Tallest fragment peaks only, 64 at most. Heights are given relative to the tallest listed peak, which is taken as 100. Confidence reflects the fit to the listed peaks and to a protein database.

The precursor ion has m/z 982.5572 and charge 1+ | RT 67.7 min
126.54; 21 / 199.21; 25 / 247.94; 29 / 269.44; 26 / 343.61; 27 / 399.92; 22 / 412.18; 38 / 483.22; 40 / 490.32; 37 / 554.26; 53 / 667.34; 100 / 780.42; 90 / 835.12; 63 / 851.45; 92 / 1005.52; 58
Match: APNEAALLAL
Probability: 0.99
Modified residues: none
Chemical formula: C44H75N11O14
Calculated monoisotopic mass: 981.5495 Da
Error: +0.4 ppm
Explained intensity: 57%
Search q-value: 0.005
From protein: RNA-binding protein 47 (RBM47, A0AV96)
Species: Homo sapiens
Measured neutral mass: 981.550 Da
Order not fixed by the main ion series: A1-E4
Fragment matches: 412.18 b_4, 483.22 b_5, 554.26 b_6, 667.34 b_7, 780.42 b_8, 851.45 b_9

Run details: The sample originates from Homo sapiens. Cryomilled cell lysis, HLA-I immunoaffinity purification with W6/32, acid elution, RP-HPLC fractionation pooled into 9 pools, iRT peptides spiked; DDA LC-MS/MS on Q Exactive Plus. Sample details: strain: C1R.B*07:02; material: B-lymphoblastoid cells; genotype: transfected with HLA-B*07:02; treatment: uninfected; extract: HLA class I peptides immunopurified with W6/32 antibody; fraction: pool 5. The samples were not digested with a protease.